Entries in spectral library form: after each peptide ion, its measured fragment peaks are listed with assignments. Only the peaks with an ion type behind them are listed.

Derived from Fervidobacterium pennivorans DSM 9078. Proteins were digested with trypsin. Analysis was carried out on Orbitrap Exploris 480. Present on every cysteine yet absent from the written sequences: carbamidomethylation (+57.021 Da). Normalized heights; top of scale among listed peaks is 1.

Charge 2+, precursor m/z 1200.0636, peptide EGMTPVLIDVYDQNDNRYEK
169.134 / 0.337 "int. PV-CO"
187.071 / 0.213 "b2+"
197.128 / 0.438 "int. PV"
290.116 / 0.115 "a3+"
298.176 / 0.171 "int. TPV"
300.101 / 0.213 "b3-H2O+"
310.212 / 0.467 "int. PVL"
318.111 / 0.293 "b3+"
401.149 / 0.335 "b4-H2O+"
419.159 / 0.239 "b4+"
423.294 / 0.133 "int. PVLI"
498.202 / 0.127 "b5-H2O+"
538.324 / 0.283 "int. PVLID"
597.267 / 0.224 "b6-H2O+"
615.282 / 0.136 "b6+"
709.362 / 0.331 "y5+"
728.362 / 0.184 "b7+"
823.437 / 0.103 "b8-H2O+"
841.448 / 0.134 "b8+"
892.927 / 0.199 "y14++"
938.435 / 0.155 "y7+"
982.473 / 0.120 "y16-NH3++"
990.983 / 0.572 "y16++"
991.485 / 0.790 "y16++ 13C"
1041.510 / 0.121 "y17++"
1049.473 / 0.122 "y8-NH3+"
1066.489 / 0.636 "y8+"
1181.522 / 0.326 "y9+"
1191.056 / 0.166 "prec-H2O++"
1344.575 / 0.596 "y10+"
1443.649 / 0.502 "y11+"
1541.632 / 0.164 "y12-NH3+"
1558.678 / 1.000 "y12+"
1671.765 / 0.624 "y13+"
1673.723 / 0.181 "b15-NH3+"
1784.852 / 0.433 "y14+"
1980.980 / 0.407 "y16+"
P(correct): 99%

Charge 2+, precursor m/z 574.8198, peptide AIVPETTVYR
136.076 / 0.131 "Imm-Y"
157.133 / 0.425 "a2+"
173.128 / 0.074 "int. TV-CO"
175.118 / 0.121 "y1+"
185.128 / 0.650 "b2+"
199.108 / 0.104 "int. PE-CO"
201.123 / 0.063 "int. TV"
227.102 / 0.142 "int. PE"
284.199 / 0.046 "b3+"
424.216 / 0.072 "y7-H2O++"
433.224 / 0.329 "y7++"
639.344 / 0.277 "y5+"
768.385 / 0.162 "y6+"
848.422 / 0.046 "y7-NH3+"
865.441 / 1.000 "y7+"
964.511 / 0.098 "y8+"
P(correct): 99%